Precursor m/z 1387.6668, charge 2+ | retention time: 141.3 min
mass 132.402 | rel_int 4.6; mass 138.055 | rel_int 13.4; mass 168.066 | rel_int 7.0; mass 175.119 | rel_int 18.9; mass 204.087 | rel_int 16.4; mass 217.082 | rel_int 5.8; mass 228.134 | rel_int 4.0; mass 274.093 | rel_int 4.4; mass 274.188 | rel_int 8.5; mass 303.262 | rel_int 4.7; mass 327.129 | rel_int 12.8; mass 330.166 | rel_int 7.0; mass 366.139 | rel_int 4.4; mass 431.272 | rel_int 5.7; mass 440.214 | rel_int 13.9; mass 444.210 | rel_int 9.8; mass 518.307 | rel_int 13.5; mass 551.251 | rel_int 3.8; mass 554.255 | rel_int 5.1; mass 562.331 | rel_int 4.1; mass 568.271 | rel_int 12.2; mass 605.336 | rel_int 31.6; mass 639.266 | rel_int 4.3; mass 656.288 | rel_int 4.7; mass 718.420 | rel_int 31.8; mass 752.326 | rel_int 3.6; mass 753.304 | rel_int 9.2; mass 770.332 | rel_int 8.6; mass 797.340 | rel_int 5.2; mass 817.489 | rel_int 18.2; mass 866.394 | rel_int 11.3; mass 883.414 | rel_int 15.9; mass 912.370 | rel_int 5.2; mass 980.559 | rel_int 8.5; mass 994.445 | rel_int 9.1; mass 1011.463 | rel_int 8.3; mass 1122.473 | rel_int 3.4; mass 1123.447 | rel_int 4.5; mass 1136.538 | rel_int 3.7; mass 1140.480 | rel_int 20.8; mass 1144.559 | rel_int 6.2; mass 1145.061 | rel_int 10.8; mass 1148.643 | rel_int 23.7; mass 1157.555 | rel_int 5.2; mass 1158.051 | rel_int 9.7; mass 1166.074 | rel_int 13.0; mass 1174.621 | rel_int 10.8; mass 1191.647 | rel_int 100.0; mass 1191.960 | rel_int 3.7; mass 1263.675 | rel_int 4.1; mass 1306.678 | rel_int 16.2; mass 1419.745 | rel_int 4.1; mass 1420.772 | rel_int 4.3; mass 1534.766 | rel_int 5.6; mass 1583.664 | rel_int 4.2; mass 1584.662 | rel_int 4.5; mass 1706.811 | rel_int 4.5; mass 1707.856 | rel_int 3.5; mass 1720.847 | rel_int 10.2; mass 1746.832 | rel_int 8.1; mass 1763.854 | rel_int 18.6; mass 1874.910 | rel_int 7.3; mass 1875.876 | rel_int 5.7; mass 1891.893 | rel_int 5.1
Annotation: y1 (175.12), y2 (274.19), y3 (431.27), y4 (518.31), y5 (605.34), y6 (718.42), y7 (817.49), y8 (980.56), y10 (1191.65), y11 (1306.68), y12 (1419.75), y13 (1534.77), y15 (1706.81), y16 (1763.85), y17 (1891.89), y21(2+) (1166.07), b2 (217.08), b3 (330.17), b4 (444.21), b6 (656.29), b7 (770.33), b8 (883.41), b9 (1011.46), b15 (1583.66), y10-NH3 (1174.62), y16-NH3 (1746.83), y17-NH3 (1874.91), y21-NH3(2+) (1157.56), b6-NH3 (639.27), b7-H2O (752.33), b7-NH3 (753.30), b8-NH3 (866.39), b9-NH3 (994.45), internal LN (228.13), internal NPD (327.13), internal DLNP (440.21), internal PDNLQ (568.27), y21-NH3(2+) 13C (1158.05), b15 13C (1584.66)
Best candidate: TDLNPDNLQGGDDLDPNYVLSSR[Deamidated]VR (90%)
Chemical formula: C116H184N34O45; Matched intensity: 73%; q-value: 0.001; From protein: Creatine kinase B-type (CKB, P12277); Organism: Homo sapiens; Order taken from the database: T1-D2, P5-D6, G11-D12, P16-N17

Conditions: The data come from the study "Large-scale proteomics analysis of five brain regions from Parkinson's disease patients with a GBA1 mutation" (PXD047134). Species of origin: Homo sapiens. Non-targeted proteomics of post-mortem brain tissue from Parkinson's disease patients with a GBA1 mutation, idiopathic Parkinson's disease patients and matched controls. The study asks how protein levels and pathways differ between these groups across five brain regions. Experimental condition: material: brain tissue; clinical group: idiopathic Parkinson's disease. The protein sample was treated with trypsin for digestion. Recorded with HCD fragmentation (instrument: Q Exactive HF).